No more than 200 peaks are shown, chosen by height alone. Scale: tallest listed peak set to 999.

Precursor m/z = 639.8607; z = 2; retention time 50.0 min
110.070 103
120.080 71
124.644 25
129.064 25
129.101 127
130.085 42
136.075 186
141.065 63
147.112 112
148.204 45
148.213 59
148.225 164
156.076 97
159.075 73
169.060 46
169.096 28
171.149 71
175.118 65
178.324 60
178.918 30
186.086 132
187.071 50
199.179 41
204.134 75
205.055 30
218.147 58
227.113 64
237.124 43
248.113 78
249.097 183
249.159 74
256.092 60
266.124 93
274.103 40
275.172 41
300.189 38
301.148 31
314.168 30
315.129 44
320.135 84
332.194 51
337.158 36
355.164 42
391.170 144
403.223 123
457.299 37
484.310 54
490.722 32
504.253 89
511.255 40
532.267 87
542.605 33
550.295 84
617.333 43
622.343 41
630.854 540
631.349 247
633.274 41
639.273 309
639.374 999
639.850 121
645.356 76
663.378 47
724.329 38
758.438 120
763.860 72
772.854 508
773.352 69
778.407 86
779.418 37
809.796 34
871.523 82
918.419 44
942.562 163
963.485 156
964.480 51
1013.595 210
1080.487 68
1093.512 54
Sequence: QHAALLLEQAGK
ID confidence: 99%
Mods: none
Backbone bonds with an ion: 10 of 11
Measured neutral mass: 1277.707 Da
Peptide ends: one end was not made by the enzyme
Order taken from the database: Q1-H2
Annotated peaks: 110.070 H immonium, 129.064 internal AG, 129.101 y(1)-H2O, 130.085 y(1)-NH3, 147.112 y(1), 204.134 y(2), 248.113 b(2)-H2O, 249.097 b(2)-NH3, 266.124 b(2), 275.172 y(3), 320.135 b(3)-NH3, 337.158 b(3), 391.170 b(4)-NH3, 403.223 y(4), 504.253 b(5)-NH3, 532.267 y(5), 617.333 b(6)-NH3, 630.854 p-H2O++, 645.356 y(6), 758.438 y(7), 871.523 y(8), 942.562 y(9), 1013.595 y(10)

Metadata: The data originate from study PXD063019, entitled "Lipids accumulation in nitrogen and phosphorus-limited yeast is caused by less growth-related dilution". Species in the dataset: Yarrowia lipolytica and Rhodotorula toruloides. Sample details: strain: IFO0880; material: cells; method: label-free data-dependent acquisition, Orbitrap Fusion Lumos. enzyme=trypsin. Acquired with HCD fragmentation.